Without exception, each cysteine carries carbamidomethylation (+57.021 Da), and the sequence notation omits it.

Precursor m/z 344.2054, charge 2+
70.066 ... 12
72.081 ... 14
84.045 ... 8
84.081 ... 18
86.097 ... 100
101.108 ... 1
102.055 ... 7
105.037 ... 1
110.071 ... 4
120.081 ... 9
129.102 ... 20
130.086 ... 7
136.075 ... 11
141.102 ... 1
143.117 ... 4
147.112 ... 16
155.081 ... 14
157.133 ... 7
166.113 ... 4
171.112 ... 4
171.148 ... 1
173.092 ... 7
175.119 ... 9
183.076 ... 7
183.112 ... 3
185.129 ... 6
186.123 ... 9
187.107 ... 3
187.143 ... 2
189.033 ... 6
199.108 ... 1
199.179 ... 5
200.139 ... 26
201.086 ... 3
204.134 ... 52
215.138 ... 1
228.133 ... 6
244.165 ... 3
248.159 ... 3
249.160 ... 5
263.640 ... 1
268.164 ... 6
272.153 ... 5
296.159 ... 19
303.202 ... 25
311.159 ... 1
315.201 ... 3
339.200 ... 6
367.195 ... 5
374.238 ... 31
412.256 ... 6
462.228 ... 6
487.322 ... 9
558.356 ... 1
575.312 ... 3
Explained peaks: 72.081 is immonium V; 84.045 is immonium E-H2O; 84.081 is immonium K-NH3; 86.097 is immonium L/I; 101.108 is immonium K; 102.055 is a1; 129.102 is y1-H2O; 130.086 is y1-NH3; 143.117 is int. AV-CO; 147.112 is y1; 157.133 is int. AL-CO; 171.112 is int. AV; 173.092 is a2; 183.076 is b2-H2O; 185.129 is int. AL; 186.123 is y2-H2O; 187.107 is y2-NH3; 201.086 is b2; 204.134 is y2; 228.133 is int. AVG; 244.165 is y5++; 296.159 is b3-H2O; 303.202 is y3; 367.195 is b4-H2O; 374.238 is y4; 487.322 is y5; 558.356 is y6
Best candidate: EALAVGK
Estimated confidence: near certain
Modified residues: none; Molecular formula: C30H54N8O10; Explained intensity: 72%; Bond coverage: 6 of 6; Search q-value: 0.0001; Neutral mass: 686.396 Da

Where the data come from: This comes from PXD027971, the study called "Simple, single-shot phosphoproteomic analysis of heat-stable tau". Organisms in this study: Macaca mulatta and Rattus norvegicus. Conditions of this sample: material: dorsolateral prefrontal cortex; time: 25.3 years of age; age group: aged; extract: heat-stable fraction, total lysate (unenriched). Proteins were subjected to digestion with trypsin. Acquisition instrument: Q Exactive.